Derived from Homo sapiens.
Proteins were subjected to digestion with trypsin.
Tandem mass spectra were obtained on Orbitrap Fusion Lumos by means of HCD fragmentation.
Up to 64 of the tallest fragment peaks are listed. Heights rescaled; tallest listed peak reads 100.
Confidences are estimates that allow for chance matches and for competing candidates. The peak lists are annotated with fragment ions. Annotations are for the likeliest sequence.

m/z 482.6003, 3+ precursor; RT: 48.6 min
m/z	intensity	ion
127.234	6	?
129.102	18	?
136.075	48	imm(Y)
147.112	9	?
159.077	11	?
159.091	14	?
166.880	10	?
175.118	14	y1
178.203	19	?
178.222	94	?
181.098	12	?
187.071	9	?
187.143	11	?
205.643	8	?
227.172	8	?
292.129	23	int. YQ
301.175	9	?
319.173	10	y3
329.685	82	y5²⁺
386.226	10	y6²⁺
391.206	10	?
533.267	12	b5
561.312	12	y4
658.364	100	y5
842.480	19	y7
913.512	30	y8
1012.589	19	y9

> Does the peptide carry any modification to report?
Yes, it carries a diglycine remnant of ubiquitin on K10.

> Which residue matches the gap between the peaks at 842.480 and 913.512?
The gap equals 71.032 and corresponds to alanine (A), which has a residue mass of 71.037.

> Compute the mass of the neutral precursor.
The value is 1444.779 Da, the product of (m/z − 1.00728) and 3.

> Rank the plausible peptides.
AAYQVAALPK[GG]GSR
Estimated confidence: 99%